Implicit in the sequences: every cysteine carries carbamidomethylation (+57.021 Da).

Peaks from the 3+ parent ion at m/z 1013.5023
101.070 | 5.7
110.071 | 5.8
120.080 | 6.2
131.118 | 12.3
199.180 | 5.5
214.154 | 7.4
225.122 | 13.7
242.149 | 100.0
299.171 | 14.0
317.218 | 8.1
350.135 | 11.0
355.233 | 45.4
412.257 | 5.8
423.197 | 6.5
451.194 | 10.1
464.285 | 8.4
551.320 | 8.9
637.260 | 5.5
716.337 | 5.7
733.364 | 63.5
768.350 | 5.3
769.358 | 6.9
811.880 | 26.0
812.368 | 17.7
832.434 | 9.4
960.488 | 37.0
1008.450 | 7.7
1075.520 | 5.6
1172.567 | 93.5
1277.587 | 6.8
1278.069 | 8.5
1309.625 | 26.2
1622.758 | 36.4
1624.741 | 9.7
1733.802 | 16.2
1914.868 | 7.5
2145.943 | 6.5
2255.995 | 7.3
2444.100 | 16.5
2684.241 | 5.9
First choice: IQILQGLQETYEPSEHPDQVPCSLTR
Confidence: probable
PTMs: only the fixed ones | Matched intensity: 80% | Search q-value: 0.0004 | Stretches of unproven order: I1-Q2, L4-E9, Y11-E12, P13-E15, P21-R26
Fragment ions: y6 (733.364); y7 (832.434); y8 (960.488); y9 (1075.520); y10 (1172.567); y11 (1309.625); y14 (1622.758); y14 2+ (811.880); y16 (1914.868); y17 2+ (1008.450); y23 (2684.241); b2 (242.149); b3 (355.233); y6-NH3 (716.337); y15-H2O (1733.802); y19-NH3 (2255.995); y22-NH3 2+ (1277.587); b2-NH3 (225.122); a2 (214.154); int(LQG) (299.171); int(ILQG) (412.257); int(PSEH) (451.194); imm(Q) (101.070); imm(H) (110.071)

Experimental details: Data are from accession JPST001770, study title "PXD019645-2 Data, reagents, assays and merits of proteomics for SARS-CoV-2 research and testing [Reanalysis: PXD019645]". Proteins were subjected to digestion with trypsin. The data come from Orbitrap Fusion Lumos.